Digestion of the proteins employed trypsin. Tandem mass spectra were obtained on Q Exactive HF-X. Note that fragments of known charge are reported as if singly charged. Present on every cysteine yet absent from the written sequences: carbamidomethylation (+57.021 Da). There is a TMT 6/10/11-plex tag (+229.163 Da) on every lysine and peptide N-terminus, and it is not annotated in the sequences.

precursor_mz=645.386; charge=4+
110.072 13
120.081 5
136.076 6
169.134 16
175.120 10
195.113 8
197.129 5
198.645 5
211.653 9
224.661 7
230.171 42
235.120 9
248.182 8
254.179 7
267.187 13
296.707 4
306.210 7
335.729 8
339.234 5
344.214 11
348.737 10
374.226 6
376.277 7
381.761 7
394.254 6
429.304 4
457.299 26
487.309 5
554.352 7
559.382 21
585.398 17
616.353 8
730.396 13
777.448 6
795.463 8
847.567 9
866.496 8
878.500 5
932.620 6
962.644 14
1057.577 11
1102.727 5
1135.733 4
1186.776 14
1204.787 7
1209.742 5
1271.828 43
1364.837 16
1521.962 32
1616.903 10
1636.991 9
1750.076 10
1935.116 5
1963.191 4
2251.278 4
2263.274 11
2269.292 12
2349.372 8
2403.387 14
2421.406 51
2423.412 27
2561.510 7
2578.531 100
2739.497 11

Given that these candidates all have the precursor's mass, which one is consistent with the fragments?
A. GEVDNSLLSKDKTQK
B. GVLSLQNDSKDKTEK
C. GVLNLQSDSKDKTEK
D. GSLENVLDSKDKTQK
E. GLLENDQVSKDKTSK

D: GSLENVLDSKDKTQK.

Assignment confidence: 99%
Matched peaks:
ion	m/z
precursor	2578.531
cleaved tag	230.171
y7	1521.962
y4	962.644
b5	730.396
b8	1057.577
y9	1750.076
b11	1616.903
y8	1636.991
b4	616.353
y1	376.277
b2	374.226
b3	487.309
y11	1963.191